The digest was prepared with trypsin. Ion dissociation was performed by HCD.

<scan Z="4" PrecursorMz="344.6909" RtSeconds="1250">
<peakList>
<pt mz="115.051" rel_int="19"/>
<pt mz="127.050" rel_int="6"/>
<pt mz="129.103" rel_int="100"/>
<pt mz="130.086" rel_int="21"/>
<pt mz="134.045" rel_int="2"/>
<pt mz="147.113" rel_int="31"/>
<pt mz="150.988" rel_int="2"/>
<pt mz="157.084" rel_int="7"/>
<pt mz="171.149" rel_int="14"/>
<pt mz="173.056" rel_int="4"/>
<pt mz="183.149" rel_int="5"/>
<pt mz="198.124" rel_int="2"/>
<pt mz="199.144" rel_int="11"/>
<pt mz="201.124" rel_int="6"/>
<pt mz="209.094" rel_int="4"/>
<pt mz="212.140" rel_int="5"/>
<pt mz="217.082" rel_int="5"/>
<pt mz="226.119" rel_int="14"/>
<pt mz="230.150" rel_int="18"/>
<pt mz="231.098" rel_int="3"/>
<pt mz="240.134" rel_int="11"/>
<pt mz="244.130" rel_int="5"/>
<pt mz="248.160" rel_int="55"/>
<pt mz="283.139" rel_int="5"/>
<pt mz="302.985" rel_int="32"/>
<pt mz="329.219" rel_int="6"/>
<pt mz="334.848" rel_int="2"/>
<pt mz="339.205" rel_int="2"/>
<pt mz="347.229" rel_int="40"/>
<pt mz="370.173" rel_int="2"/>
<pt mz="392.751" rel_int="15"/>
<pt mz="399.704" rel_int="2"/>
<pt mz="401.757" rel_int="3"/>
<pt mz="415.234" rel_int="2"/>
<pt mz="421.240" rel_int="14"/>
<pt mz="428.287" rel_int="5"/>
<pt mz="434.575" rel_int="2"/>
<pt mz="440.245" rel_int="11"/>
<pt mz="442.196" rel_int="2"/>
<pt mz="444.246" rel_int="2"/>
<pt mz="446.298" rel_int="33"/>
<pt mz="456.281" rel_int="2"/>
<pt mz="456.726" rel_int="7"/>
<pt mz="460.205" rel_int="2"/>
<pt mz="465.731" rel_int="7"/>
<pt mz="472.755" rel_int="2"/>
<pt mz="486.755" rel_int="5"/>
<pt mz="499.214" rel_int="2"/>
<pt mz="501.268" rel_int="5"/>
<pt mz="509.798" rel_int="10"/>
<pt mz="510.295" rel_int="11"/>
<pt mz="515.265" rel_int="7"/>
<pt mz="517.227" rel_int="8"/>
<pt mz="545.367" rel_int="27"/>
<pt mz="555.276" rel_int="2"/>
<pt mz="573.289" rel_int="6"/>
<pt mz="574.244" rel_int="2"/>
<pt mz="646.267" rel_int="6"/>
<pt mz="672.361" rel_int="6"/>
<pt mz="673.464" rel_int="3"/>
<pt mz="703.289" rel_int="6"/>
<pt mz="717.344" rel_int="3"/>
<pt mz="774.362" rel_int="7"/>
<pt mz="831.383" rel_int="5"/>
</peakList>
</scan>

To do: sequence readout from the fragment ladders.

Precursor: m/z 344.6909; charge: 4+; neutral mass: 1374.734 Da.

Take water plus a proton (19.018) as the start and read the y series from the C-terminus:
y1 147.113: +128.095 = K
y2 248.160: +101.047 = T
y3 347.229: +99.069 = V
y4 446.298: +99.069 = V
y5 545.367: +99.069 = V
y6 673.464: +128.097 = K
Taking the last y ion from MH+ leaves 702.28 = unidentified residues

b ladder as read from the N-terminus, with a proton (1.007) as the base:
b 115.051: +114.044 = a mass that would fit N, or G + G
b 574.244: +459.193 = unidentified residues
b 703.289: +129.045 = E
b 831.383: +128.094 = K

Reading, N- to C-terminus: [114.044 Da][459.193 Da]EKVVVTK (unresolved stretches are given as masses).

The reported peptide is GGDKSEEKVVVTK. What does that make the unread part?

GG accounts for the 114.044 gap (calc. 114.043).
DKSE accounts for the 459.193 gap (calc. 459.197).
Total: 1374.735 Da calculated, 1374.734 Da from the precursor.

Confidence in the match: confident
Marked peaks: 115.051 [b2] | 129.103 [y1-H2O] | 130.086 [y1-NH3] | 147.113 [y1] | 171.149 [int(VV-CO)] | 173.056 [int(GD)] | 199.144 [int(VV)] | 201.124 [int(VT)] | 217.082 [int(SE)] | 230.150 [y2-H2O] | 244.130 [int(DK)] | 248.160 [y2] | 329.219 [y3-H2O] | 347.229 [y3] | 392.751 [y7-H2O²⁺] | 401.757 [y7²⁺] | 421.240 [y11³⁺] | 428.287 [y4-H2O] | 440.245 [y12³⁺] | 446.298 [y4] | 456.281 [int(EKVV)] | 456.726 [b9-H2O²⁺] | 460.205 [int(DKSE)] | 465.731 [b9²⁺] | 509.798 [y9²⁺] | 510.295 [y9²⁺ 13C] | 515.265 [b10²⁺] | 545.367 [y5] | 574.244 [b6] | 673.464 [y6] | 703.289 [b7] | 831.383 [b8]